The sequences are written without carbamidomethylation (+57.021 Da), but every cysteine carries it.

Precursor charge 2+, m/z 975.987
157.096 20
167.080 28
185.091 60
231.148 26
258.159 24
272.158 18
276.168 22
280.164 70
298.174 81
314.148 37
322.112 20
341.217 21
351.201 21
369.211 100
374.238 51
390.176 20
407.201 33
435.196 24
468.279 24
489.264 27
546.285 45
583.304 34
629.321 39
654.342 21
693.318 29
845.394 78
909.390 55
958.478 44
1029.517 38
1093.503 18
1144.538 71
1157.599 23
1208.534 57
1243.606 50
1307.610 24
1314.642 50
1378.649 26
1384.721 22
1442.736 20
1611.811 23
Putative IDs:
  KFPSIAVDAISEM(ox)GDNLK [99%]
PTMs: oxidation on M13; Monoisotopic mass: 1949.9768 Da; Matched intensity: 74%; Bonds covered: 10 of 17; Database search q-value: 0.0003; Protein's organism: Flavobacterium johnsoniae; Measured neutral mass: 1949.959 Da
Fragment ions:
  374.24 y(3)
  489.26 y(4)
  546.29 y(5)
  693.32 y(6)
  909.39 y(8)
  1093.50 y(10)
  1208.53 y(11)
  1307.61 y(12)
  1378.65 y(13)
  276.17 b(2)
  629.32 y(6)-CH4SO
  845.39 y(8)-CH4SO
  958.48 y(9)-CH4SO
  1029.52 y(10)-CH4SO
  1144.54 y(11)-CH4SO
  1243.61 y(12)-CH4SO
  1314.64 y(13)-CH4SO
  1611.81 y(16)-CH4SO
  258.16 b(2)-H2O
  272.16 internal SIA
  280.16 internal PSI-H2O
  298.17 internal PSI
  369.21 internal PSIA
  468.28 internal PSIAV
  583.30 internal PSIAVD

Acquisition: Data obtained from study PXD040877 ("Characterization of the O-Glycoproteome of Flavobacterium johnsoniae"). Organism of origin: Flavobacterium johnsoniae UW101. The sample: strain: UW101; material: soluble fraction; extract: SDS-PAGE gel bands, trypsin digest. Digestion was done with trypsin. MS/MS acquired on Orbitrap Fusion Lumos.